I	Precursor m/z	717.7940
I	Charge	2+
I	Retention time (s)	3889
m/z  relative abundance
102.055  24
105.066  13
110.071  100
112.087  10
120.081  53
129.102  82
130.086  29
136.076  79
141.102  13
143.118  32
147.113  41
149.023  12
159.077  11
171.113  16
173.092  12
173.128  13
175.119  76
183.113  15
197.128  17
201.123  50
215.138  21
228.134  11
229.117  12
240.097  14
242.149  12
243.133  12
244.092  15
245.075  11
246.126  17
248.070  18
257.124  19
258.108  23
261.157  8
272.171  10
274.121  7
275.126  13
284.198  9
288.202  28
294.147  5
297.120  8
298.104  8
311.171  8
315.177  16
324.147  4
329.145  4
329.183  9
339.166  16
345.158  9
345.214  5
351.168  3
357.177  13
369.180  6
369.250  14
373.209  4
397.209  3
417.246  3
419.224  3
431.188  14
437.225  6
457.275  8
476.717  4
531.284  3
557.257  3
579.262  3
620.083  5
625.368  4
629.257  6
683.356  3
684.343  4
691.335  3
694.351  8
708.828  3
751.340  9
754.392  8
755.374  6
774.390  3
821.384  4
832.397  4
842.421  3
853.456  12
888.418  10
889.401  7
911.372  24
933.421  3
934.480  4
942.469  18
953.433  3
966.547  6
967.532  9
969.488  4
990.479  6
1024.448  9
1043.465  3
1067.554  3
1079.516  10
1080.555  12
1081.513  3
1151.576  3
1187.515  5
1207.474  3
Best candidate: SC(+57.02)YIC(+57.02)SLC(+57.02)SER
Conf.: 0.99
Other candidates: none found
PTMs: carbamidomethylation on C2, carbamidomethylation on C5 and carbamidomethylation on C8
Formula: C56H91N17O21S3
Calculated monoisotopic mass: 1433.5738 Da
Error: -0.2 ppm
Share of listed intensity explained: 19%
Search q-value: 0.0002
Source protein: glutamate synthase (NADH) (A0A3Q0KL96)
Species: Schistosoma mansoni
Fragment ions:
imm E: 102.06
imm R-NH3: 112.09
imm Y: 136.08
y1: 175.12
b2: 248.07
y5-NH3²⁺: 324.15
y6: 751.34
y7: 911.37
y8: 1024.45
y9: 1187.52

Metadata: Sample: Schistosoma mansoni. Sample conditions: material: male posterior third (back end); time: adult, 45 days after mouse infection; sex: male. The peptides result from digestion with trypsin.